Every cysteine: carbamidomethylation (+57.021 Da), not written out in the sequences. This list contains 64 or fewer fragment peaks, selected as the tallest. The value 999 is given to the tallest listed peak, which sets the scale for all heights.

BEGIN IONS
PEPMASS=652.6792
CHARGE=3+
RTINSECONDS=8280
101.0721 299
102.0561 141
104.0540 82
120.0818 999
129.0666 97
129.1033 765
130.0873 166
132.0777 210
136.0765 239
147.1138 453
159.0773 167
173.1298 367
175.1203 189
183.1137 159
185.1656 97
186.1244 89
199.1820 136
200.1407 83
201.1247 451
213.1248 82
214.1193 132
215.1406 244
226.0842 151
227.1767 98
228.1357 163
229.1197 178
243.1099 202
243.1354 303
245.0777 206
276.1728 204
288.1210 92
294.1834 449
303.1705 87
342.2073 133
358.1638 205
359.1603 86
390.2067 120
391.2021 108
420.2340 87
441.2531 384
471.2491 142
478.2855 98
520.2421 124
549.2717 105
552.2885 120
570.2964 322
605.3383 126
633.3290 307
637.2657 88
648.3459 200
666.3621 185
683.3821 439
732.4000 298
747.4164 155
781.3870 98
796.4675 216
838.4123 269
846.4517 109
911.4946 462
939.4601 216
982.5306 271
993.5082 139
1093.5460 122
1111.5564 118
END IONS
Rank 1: FKDEIVNQADIIEFFK - 99%
Formula: C92H138N20O27 | Error: +6.0 ppm | Explained intensity: 68% | Cleavages seen: 13 of 15 | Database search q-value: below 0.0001 | Protein match: Medium-chain fatty acid-CoA ligase (FAA21, A0A1D8PJI7)
Fragment annotation: y1 (147.1138), y2 (294.1834), y3 (441.2531), y4 (570.2964), y5 (683.3821), y6 (796.4675), y7 (911.4946), y8 (982.5306), b2 (276.1728), b3 (391.2021), b4 (520.2421), b5 (633.3290), b6 (732.4000), y1-H2O (129.1033), y1-NH3 (130.0873), y4-H2O (552.2885), a5 (605.3383), internal VN-CO (186.1244), internal II-CO (199.1820), internal DI-CO (201.1247), internal VN (214.1193), internal EI-CO (215.1406), internal II (227.1767), internal DI (229.1197), internal NQ (243.1099), internal EI (243.1354), internal DE (245.0777), internal EIV (342.2073), internal DEI (358.1638), internal IEF (390.2067), internal DIIE (471.2491), immonium Q (101.0721), immonium E (102.0561), immonium F (120.0818)

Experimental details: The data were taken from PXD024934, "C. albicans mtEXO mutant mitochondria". The specimen is from Candida albicans. Sample conditions: material: isolated mitochondria; extract: FASP trypsin digest. Digestion enzyme: trypsin. Fragmentation: HCD; instrument: LTQ Orbitrap Elite.